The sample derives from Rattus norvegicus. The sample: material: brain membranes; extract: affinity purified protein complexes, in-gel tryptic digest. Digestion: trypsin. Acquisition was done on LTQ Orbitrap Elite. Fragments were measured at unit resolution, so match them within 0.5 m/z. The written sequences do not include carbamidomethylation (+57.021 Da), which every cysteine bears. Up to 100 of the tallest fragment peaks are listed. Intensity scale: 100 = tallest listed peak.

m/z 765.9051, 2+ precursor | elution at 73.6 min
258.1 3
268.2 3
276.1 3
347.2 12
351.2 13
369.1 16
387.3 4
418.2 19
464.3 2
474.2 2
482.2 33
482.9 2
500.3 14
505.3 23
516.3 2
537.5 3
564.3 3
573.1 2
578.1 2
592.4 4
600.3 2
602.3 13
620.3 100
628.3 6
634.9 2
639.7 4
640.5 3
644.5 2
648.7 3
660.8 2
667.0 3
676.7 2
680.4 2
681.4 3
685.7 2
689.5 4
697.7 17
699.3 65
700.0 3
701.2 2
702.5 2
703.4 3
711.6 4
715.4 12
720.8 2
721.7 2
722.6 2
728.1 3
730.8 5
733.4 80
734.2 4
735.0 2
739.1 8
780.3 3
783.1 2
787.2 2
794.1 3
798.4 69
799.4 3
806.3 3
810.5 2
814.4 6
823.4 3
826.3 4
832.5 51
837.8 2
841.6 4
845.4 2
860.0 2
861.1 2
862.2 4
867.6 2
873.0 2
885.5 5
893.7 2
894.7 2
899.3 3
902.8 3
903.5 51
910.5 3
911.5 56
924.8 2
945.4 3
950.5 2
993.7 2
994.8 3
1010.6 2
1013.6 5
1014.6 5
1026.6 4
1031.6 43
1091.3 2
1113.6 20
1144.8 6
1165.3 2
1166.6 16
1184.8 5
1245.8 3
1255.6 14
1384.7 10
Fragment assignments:
y2 +EK	276.1
y3 +A	347.2
y4 +A	418.2
y5 +S	505.3
y6 +D	620.3
y7 +L	733.4
y8 +V	832.5
y9 +A	903.5
y10 +Q	1031.6
b4	387.3
b5 +L	500.3
b6 +Q	628.3
b7 +A	699.3
b8 +V	798.4
b9 +L	911.5
b10 +D	1026.6
b11 +S	1113.6
b12 +A	1184.8
b13 +A	1255.6
b14 +E	1384.7
y6-18	602.3
y7-18	715.4
y8-18	814.4
y9-18	885.5
y10-18	1013.6
b3-18	268.2
b4-18	369.1
b5-18	482.2
b7-18	681.4
b12-18	1166.6
a6	600.3
y7 isotope	734.2
b8 isotope	799.4
Plausible peptides:
  [Formyl]-GLSTLQAVLDSAAEK: good
Mods: formylation on the N-terminus
Monoisotopic mass: 1529.7937 Da
Protein match: Glutamate receptor 2 (Gria2, P19491)
Residues the ladder does not order: G1-T4